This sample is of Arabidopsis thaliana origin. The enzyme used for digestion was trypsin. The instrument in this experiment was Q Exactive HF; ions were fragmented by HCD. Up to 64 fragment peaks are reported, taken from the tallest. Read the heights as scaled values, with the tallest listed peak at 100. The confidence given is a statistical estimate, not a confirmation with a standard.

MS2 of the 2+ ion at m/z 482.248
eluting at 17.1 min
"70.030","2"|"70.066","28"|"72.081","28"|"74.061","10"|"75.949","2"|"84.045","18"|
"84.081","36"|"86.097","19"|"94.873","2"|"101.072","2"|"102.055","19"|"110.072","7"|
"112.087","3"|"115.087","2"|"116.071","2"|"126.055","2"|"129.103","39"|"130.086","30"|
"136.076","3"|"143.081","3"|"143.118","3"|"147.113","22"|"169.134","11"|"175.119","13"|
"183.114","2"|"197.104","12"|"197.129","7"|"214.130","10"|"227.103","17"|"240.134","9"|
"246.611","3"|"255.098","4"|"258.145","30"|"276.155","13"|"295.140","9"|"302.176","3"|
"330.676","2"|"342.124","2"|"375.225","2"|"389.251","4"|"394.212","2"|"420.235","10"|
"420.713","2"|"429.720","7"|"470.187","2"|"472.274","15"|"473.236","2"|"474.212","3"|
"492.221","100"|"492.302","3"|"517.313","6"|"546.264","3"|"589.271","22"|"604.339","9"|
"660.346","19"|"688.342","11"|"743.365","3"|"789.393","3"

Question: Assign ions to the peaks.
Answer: y1 147.113; y2 276.155; y3 375.225; y4 472.274; b2 214.130; b4 492.221; b4(2+) 246.611; b5 589.271; b5(2+) 295.140; b6 688.342; y1-18 129.103; y1-17 130.086; y2-18 258.145; b2-17 197.104; b4-18 474.212; a6 660.346; prec-18(2+) 473.236; internal PV-28 169.134; internal PV 197.129; immonium P 70.066; immonium V 72.081; immonium E-18 84.045; immonium K-17 84.081; immonium E 102.055; immonium R-17 112.087; immonium Y 136.076

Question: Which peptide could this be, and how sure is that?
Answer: GRYDPVEK
Match confidence: very strong, 98%

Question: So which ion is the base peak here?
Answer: Ion: b4. m/z: 492.221. Corresponds to the first 4 residues (GRYD), charge 1+.

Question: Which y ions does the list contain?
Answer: y1, y2, y3 and y4.